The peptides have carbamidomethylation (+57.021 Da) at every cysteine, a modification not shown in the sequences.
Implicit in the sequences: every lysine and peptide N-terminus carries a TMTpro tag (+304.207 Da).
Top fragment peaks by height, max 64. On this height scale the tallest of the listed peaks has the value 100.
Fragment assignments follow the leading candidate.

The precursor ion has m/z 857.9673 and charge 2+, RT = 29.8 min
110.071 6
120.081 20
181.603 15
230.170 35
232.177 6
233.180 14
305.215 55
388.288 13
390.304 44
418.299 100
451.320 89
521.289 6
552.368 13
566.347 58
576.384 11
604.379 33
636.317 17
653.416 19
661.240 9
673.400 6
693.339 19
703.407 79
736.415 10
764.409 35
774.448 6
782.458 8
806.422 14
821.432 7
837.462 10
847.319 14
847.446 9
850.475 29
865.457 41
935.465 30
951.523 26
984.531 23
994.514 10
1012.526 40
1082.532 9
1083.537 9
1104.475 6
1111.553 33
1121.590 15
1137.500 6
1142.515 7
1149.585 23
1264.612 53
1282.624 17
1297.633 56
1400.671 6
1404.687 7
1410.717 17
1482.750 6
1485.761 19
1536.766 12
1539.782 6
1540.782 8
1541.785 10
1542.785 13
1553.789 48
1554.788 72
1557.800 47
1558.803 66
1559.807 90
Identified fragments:
y1	451.320
y2	566.347
y3	703.407
y4	850.475
y5	951.523
y6	1111.553
y7	1297.633
b1	418.299
b2	604.379
b3	764.409
b4	865.457
b5	1012.526
b6	1149.585
b7	1264.612
b4-H2O	847.446
b5-H2O	994.514
a1	390.304
a2	576.384
a3	736.415
a4	837.462
a5	984.531
a6	1121.590
imm. H	110.071
imm. F	120.081
cleaved tag	305.215
Putative peptide: LWCTFHDK, firm, 99%
Mods: only the fixed ones; Precursor error: +2.5 ppm; Matched intensity: 55%; Bond coverage: 7 of 7; Source protein: Aldo-keto reductase family 1 member B1 (Akr1b1, P45376); Species: Mus musculus; Measured neutral mass: 1713.920 Da

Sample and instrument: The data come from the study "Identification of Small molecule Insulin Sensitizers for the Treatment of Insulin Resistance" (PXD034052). Sample species: Mus musculus. Proteins were digested with trypsin. The spectra come from Orbitrap Eclipse, and fragmentation was by HCD.